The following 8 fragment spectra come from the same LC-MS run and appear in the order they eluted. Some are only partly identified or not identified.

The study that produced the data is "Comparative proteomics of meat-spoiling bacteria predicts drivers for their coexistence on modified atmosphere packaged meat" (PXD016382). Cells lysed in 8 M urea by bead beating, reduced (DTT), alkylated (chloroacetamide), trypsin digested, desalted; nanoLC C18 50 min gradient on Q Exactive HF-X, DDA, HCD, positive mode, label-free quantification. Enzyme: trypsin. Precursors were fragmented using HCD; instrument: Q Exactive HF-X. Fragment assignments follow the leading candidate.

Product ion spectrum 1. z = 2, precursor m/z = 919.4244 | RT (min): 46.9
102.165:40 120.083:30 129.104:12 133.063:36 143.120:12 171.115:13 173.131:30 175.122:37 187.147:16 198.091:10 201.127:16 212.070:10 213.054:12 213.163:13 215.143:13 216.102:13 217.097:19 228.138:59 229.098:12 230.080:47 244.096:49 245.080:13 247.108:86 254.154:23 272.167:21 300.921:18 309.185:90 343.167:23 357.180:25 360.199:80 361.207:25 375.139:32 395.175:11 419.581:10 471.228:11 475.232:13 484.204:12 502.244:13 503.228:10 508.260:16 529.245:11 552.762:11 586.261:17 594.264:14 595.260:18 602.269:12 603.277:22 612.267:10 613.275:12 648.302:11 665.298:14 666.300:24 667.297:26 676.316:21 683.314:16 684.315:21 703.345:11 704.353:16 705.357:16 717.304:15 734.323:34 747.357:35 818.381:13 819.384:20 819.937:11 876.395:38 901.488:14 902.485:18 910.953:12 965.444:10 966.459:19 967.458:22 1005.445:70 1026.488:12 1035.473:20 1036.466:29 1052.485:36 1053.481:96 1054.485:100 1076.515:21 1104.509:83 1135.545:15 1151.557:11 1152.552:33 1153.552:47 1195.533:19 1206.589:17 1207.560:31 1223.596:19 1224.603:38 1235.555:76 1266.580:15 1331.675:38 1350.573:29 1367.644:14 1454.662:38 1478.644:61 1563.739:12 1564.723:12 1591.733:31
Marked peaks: y_2 at 247.108 | b_9 at 1104.509 | y_3 at 360.199 | b_10 at 1235.555 | b_8 at 1005.445 | b_12 at 1478.644 | y_2-NH3 at 230.080 | b_7 at 876.395 | y_1 at 133.063 | b_6 at 747.357 | y_6 at 734.323 | int(MN[Deamidated]Q) at 375.139 | a_10 at 1207.560 | b_13 at 1591.733 | immonium F at 120.083 | b_11 at 1350.573 | int(N[Deamidated]QI) at 357.180 | y_3-NH3 at 343.167 | y_5 at 603.277 | a_9 at 1076.515 | b_5 at 676.316 | y_5-NH3 at 586.261 | y_6-NH3 at 717.304 | y_2-H2O at 229.098 | a_13 at 1563.739 | b_4 at 529.245 | b_9²⁺ at 552.762 | y_4-NH3 at 471.228 | b_8²⁺ at 503.228
Possible sequences:
- REENFAEEVMN[Deamidated]QINN	high
- REENFAEEVMNQ[Deamidated]INN	very low
These differ only in where the modification sits.

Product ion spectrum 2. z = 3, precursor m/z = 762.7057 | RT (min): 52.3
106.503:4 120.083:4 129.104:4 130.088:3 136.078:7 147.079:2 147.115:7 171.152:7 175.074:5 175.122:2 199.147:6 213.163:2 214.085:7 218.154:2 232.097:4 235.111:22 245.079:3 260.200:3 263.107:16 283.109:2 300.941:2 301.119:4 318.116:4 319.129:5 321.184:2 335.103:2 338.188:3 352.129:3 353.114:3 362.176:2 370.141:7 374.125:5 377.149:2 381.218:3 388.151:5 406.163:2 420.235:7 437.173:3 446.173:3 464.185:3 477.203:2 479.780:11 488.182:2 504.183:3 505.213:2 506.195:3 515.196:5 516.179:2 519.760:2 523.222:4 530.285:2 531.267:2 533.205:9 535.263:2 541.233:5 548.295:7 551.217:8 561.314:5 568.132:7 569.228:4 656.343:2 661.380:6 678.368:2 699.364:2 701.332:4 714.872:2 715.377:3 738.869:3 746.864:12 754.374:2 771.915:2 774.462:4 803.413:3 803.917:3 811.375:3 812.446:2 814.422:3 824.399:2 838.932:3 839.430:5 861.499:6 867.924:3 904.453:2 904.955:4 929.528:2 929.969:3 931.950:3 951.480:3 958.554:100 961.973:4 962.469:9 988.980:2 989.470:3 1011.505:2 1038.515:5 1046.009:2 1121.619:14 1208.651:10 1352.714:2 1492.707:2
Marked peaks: a_2 at 235.111 | b_2 at 263.107 | y_12²⁺ at 746.864 | y_16²⁺ iso1 at 962.469 | immonium Y at 136.078 | y_1 at 147.115 | y_14²⁺ iso1 at 839.430 | y_1-H2O at 129.104 | y_16²⁺ at 961.973 | y_15²⁺ iso1 at 904.955 | immonium F at 120.083 | y_13²⁺ iso1 at 803.917 | y_3 at 381.218 | y_16-CH4SO²⁺ at 929.969 | y_1-NH3 at 130.088 | y_14²⁺ at 838.932 | y_13²⁺ at 803.413 | y_12-CH4SO²⁺ iso1 at 715.377 | y_2 at 218.154 | b_3 at 362.176 | y_12-CH4SO²⁺ at 714.872 | y_17²⁺ at 1011.505 | y_15²⁺ at 904.453 | b_4 at 477.203
Possible sequences:
- DFVDMALPEDRPEM[Oxidation]LQYAK via the M+2 peak	high

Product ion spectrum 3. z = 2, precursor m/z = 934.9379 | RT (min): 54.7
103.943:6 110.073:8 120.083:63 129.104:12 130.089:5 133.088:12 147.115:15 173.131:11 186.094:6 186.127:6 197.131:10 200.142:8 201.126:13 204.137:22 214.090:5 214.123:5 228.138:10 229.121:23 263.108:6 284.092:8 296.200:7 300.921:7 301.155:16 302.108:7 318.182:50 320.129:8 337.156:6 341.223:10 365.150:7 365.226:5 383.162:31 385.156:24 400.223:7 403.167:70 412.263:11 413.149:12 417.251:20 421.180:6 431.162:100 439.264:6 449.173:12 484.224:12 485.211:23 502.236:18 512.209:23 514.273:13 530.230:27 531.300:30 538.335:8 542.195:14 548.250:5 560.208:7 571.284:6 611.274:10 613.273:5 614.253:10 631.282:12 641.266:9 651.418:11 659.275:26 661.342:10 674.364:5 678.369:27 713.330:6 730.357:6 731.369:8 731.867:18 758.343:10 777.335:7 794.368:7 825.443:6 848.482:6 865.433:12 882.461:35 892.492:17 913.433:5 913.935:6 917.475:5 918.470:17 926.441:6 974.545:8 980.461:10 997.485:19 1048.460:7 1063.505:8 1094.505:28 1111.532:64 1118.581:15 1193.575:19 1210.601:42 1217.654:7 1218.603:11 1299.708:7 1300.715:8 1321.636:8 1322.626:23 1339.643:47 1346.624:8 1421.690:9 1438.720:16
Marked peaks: b_4 at 431.162 | a_4 at 403.167 | y_10 at 1111.532 | immonium F at 120.083 | y_3 at 318.182 | y_12 at 1339.643 | y_11 at 1210.601 | y_8 at 882.461 | int(DGE[Dehydrated]V) at 383.162 | y_5 at 531.300 | y_10-NH3 at 1094.505 | b_5 at 530.230 | y_6 at 678.369 | b_6 at 659.275 | int(VE) at 229.121 | y_12-NH3 at 1322.626 | y_2 at 204.137 | y_4 at 417.251 | y_11-NH3 at 1193.575 | y_9 at 997.485 | a_5 at 502.236 | y_13 at 1438.720 | y_3-NH3 at 301.155 | y_1 at 147.115 | y_5-NH3 at 514.273 | int(VE-CO) at 201.126 | y_8-NH3 at 865.433 | a_6 at 631.282 | y_1-H2O at 129.104 | b_4-H2O at 413.149 | b_7 at 758.343 | y_9-NH3 at 980.461 | y_6-NH3 at 661.342 | y_13-NH3 at 1421.690 | b_6-H2O at 641.266 | y_12-H2O at 1321.636 | b_3 at 320.129 | int(DGE[Dehydrated]) at 284.092 | y_4-NH3 at 400.223 | b_2 at 263.108 | y_7 at 825.443 | y_2-H2O at 186.127 | y_1-NH3 at 130.089 | int(VN) at 214.123
Possible sequences:
- FDGE[Dehydrated]VEVNDGFFNVNGK	high

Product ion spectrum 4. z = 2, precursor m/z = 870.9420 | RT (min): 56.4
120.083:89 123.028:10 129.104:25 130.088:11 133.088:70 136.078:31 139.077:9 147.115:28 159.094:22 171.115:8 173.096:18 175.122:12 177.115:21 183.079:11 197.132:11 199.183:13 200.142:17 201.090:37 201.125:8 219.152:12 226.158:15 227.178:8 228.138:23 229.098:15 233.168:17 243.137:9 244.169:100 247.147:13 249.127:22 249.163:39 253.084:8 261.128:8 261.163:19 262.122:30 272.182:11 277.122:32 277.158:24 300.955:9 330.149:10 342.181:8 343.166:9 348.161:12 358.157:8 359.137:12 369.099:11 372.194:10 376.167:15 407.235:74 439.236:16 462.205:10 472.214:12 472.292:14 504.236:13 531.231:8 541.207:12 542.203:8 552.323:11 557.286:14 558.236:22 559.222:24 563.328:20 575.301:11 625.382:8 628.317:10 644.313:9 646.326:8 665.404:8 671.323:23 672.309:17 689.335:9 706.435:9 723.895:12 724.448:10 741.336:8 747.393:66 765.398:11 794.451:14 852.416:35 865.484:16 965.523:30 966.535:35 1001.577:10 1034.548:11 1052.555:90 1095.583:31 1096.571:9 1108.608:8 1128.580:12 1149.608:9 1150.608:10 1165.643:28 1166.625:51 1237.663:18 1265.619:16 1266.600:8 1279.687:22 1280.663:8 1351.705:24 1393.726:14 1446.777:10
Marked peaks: y_2 at 244.169 | y_9 at 1052.555 | immonium F at 120.083 | y_3 at 407.235 | b_2 at 201.090 | y_8 iso1 at 966.535 | immonium Y at 136.078 | int(FN) at 262.122 | y_8 at 965.523 | y_1 at 147.115 | y_10 at 1165.643 | y_1-H2O at 129.104 | b_5-NH3 at 559.222 | int(NL) at 228.138 | b_6-H2O at 671.323 | y_11 at 1279.687 | b_5-H2O at 558.236 | immonium W at 159.094 | y_5 at 563.328 | a_2 at 173.096 | int(NL-CO) at 200.142 | b_6-NH3 at 672.309 | y_2-H2O at 226.158 | int(FNN) at 376.167 | int(NN) at 229.098 | y_12 at 1393.726 | b_3 at 348.161 | y_9-H2O at 1034.548 | y_1-NH3 at 130.088 | b_2-H2O at 183.079 | y_6 at 765.398 | b_4 at 462.205 | b_3-H2O at 330.149 | b_6 at 689.335 | int(NNL) at 342.181 | int(YP) at 261.128 | int(LS) at 201.125
Possible sequences:
- EAFNNLSLSW[Oxidation]GVYPK	high

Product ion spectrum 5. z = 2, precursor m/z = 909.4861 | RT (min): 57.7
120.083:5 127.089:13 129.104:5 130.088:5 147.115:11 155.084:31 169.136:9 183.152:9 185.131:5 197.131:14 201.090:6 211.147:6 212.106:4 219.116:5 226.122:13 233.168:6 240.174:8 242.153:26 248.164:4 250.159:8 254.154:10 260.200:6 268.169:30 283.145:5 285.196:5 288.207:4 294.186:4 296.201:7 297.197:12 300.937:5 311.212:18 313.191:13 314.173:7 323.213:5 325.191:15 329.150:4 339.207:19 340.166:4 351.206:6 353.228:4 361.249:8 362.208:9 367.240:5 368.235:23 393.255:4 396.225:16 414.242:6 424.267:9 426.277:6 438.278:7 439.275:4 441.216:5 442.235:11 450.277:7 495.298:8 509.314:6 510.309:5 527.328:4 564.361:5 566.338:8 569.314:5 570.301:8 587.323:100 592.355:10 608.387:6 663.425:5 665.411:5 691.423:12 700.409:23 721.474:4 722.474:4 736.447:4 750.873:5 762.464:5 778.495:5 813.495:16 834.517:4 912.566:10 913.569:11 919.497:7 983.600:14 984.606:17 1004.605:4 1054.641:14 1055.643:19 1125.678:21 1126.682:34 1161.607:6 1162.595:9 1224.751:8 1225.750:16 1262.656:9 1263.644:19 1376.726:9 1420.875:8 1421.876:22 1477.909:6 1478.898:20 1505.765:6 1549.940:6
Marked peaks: b_3 at 242.153 | y_11 at 1263.644 | b_4 at 313.191 | b_5 at 442.235 | y_1 at 147.115 | y_10 at 1162.595 | y_12 at 1376.726 | y_3 at 361.249 | y_8-H2O at 919.497 | y_2 at 260.200 | y_13 at 1505.765 | a_5 at 414.242 | immonium F at 120.083 | a_4 at 285.196 | y_1-H2O at 129.104 | y_1-NH3 at 130.088
Possible sequences:
- GALAELTN[Ammonia-loss]QFDSNLTIK	very low
- GALAELTNQFDSN[Ammonia-loss]LTIK	very low
- GALAELTNQ[Ammonia-loss]FDSNLTIK	very low
These differ only in where the modification sits.

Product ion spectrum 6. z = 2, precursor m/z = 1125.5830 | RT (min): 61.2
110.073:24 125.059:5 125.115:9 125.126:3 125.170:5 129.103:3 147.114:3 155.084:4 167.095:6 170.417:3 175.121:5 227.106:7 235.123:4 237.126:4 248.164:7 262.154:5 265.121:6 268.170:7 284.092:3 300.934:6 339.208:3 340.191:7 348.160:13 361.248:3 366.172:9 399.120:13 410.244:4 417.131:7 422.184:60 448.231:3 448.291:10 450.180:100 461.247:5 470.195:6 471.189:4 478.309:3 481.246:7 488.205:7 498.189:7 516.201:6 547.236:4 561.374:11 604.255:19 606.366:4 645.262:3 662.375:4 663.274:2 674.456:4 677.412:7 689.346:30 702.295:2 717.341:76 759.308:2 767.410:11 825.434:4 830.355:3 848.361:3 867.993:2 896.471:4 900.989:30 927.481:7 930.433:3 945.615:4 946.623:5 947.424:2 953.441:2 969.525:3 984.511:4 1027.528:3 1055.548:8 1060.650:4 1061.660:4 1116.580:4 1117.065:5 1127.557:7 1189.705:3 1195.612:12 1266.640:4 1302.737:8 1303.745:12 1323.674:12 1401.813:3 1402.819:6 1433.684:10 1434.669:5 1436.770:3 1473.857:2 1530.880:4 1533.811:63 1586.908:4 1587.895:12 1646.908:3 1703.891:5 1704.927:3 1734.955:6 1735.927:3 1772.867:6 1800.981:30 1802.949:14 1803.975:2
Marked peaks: b_5 at 450.180 | b_8 at 717.341 | y_14 at 1533.811 | a_5 at 422.184 | a_8 at 689.346 | y_17²⁺ at 900.989 | y_17 at 1800.981 | immonium H at 110.073 | b_7 at 604.255 | y_10 at 1195.612 | y_12 at 1323.674 | y_14²⁺ at 767.410 | b_12 at 1055.548 | int(PGL) at 268.170 | b_10 at 927.481 | int(YT) at 265.121 | y_1 at 175.121 | precursor-NH3²⁺ at 1117.065 | y_16 at 1703.891 | y_2 at 262.154 | y_11 at 1266.640 | int(YT-CO) at 237.126 | int(PG) at 155.084 | int(HP) at 235.123 | int(PLGAA) at 410.244 | y_6 at 825.434 | y_5 at 662.375 | y_7 at 896.471 | b_11 at 984.511 | precursor-H2O²⁺ at 1116.580 | b_6 at 547.236 | int(PGLPL) at 478.309 | y_15 at 1646.908 | y_13 at 1436.770 | y_18²⁺ at 969.525 | y_3 at 448.231 | int(PLGA) at 339.208 | y_8 at 1027.528
Possible sequences:
- AN[Ammonia-loss]SGHPGLPLGAAPMAYTLWSR	moderate

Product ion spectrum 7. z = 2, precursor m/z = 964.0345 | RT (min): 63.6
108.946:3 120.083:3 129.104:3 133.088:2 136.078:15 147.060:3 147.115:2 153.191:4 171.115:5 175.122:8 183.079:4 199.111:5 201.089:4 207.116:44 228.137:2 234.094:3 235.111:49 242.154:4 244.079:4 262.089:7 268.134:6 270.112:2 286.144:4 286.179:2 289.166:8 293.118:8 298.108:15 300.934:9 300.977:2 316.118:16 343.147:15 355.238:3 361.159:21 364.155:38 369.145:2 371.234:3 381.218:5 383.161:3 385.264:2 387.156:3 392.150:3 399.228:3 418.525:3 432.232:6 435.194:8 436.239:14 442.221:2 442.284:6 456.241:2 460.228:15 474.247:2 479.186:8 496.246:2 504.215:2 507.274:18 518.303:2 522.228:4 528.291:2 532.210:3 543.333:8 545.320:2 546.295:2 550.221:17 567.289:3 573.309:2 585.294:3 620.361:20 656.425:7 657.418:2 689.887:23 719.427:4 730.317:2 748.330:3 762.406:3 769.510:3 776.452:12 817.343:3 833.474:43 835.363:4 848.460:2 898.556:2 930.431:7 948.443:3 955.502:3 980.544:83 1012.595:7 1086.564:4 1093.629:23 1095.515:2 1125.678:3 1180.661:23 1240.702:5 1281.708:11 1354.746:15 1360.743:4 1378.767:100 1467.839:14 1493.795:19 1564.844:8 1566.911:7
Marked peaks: b_3 at 361.159 | b_3-H2O at 343.147 | y_12 at 1354.746 | b_4 at 460.228 | y_13 at 1467.839 | y_5 at 543.333 | y_1 at 175.122 | b_2 at 262.089 | y_14 at 1566.911 | y_9 at 1012.595 | y_6 at 656.425 | y_4 at 442.284 | a_4 at 432.232 | y_11 at 1240.702 | b_2-H2O at 244.079 | y_10 at 1125.678 | a_2 at 234.094 | a_1 at 147.060 | y_7 at 769.510 | b_5 at 573.309 | a_5 at 545.320 | y_3 at 385.264 | y_8 at 898.556 | b_4-H2O at 442.221
Possible sequences:
- [Carbamyl]-MSVVINDLNEIITGPLR	moderate

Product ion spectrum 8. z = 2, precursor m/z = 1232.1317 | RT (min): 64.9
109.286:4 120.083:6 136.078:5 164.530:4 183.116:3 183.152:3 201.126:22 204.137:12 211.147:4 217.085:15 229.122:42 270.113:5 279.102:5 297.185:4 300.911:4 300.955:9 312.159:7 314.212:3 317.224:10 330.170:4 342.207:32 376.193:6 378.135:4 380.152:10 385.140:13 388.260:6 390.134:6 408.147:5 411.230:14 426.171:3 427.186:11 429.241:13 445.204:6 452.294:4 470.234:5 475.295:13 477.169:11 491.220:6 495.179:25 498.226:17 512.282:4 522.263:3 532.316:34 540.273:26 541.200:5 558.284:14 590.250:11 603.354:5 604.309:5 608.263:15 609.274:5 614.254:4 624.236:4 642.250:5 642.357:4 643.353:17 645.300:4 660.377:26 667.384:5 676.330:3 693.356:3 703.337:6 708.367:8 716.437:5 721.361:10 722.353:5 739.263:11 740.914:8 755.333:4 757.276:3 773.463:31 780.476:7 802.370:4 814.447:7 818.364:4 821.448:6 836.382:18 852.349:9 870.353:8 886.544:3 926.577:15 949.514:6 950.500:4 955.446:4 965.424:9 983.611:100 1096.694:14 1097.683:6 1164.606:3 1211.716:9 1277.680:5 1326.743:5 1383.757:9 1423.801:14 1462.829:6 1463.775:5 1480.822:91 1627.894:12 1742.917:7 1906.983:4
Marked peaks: none
Possible sequences: no confident match